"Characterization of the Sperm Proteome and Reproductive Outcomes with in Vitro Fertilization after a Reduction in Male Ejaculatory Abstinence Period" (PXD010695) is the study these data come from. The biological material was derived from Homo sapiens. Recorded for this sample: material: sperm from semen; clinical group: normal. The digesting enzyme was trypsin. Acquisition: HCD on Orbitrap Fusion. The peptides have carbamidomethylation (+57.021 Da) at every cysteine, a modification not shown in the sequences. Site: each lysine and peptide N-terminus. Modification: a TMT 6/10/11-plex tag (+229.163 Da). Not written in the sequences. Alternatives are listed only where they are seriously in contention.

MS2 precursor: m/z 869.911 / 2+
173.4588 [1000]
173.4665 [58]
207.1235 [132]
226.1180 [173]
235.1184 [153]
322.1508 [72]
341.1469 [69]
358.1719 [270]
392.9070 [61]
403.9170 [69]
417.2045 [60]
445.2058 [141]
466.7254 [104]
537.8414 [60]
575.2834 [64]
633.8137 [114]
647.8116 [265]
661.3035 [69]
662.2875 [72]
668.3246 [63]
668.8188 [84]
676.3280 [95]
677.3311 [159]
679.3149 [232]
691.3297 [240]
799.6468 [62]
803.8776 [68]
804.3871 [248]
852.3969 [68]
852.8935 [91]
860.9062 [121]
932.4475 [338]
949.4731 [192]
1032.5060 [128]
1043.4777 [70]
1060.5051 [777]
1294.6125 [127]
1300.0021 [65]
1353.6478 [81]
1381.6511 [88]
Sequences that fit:
  GCQTQQQPHSPQN: near certain, 99%
Molecular formula: C67[13C]4H112N23[15N]O25S
Theoretical neutral mass: 1737.8056 Da
Intensity explained: 64%
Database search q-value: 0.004
Taxon: Homo sapiens
Precursor neutral mass: 1737.807 Da
Peptide ends: one end was not made by the enzyme
What each peak is: 207.1235 int PH-CO | 226.1180 int QP | 235.1184 int PH | 322.1508 int PHS | 341.1469 y3-NH3+ | 358.1719 y3+ | 445.2058 y4+ | 575.2834 b3+ | 647.8116 b9++ | 661.3035 y6-H2O+ | 662.2875 y6-NH3+ | 676.3280 b4+ | 679.3149 y6+ | 691.3297 b10++ | 803.8776 b12++ | 804.3871 b5+ | 860.9062 precursor-H2O++ | 932.4475 b6+ | 1032.5060 a7+ | 1043.4777 b7-NH3+ | 1060.5051 b7+ | 1294.6125 b9+ | 1353.6478 a10+ | 1381.6511 b10+